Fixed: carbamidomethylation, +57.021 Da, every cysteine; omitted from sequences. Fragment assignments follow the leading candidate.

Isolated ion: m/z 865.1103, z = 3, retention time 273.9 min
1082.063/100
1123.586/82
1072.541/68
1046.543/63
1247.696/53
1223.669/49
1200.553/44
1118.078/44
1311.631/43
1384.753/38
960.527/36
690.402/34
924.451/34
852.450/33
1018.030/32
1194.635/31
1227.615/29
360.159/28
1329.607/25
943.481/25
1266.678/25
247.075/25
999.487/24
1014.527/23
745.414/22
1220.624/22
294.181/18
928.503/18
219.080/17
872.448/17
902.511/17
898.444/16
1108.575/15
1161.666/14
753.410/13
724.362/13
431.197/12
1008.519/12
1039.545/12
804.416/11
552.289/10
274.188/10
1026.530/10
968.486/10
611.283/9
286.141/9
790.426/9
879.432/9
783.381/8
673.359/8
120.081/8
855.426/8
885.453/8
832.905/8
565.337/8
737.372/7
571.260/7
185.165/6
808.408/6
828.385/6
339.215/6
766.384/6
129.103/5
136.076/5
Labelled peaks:
| m/z | ion |
|---|---|
| 120.081 | imm. F |
| 129.103 | y1-H2O |
| 219.080 | a2 |
| 247.075 | b2 |
| 294.181 | y2 |
| 360.159 | b3 |
| 431.197 | b4 |
| 565.337 | y5 |
| 745.414 | y13++ |
| 1018.030 | y18++ |
| 1046.543 | y19++ |
| 1082.063 | y20++ |
| 1108.575 | y21-H2O++ |
| 1123.586 | y10 |
| 1220.624 | y11 |
Best candidate: DMLAAGTTEVDLRPIQEGMTAVFK
P(correct): 0.99
Modifications: none
Formula: C112H185N29O37S2
Mass error: +6.3 ppm
Bonds covered: 10 of 23
Source protein: Putative ubiquinol cytochrome c oxidoreductase (BN1205_011400, V4ZBR1)
Protein positions: 357-380
Neutral mass: 2592.309 Da
Residues whose order the peaks leave open: D1-M2, T7-D11, L12-R13, I15-M19, T20-V22, F23-K24

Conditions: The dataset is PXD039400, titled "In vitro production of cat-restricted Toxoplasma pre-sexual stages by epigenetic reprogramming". The study covers Homo sapiens and Toxoplasma gondii RH. Proteolysis was carried out with trypsin. The mass spectrometer used for acquisition was Q Exactive HF.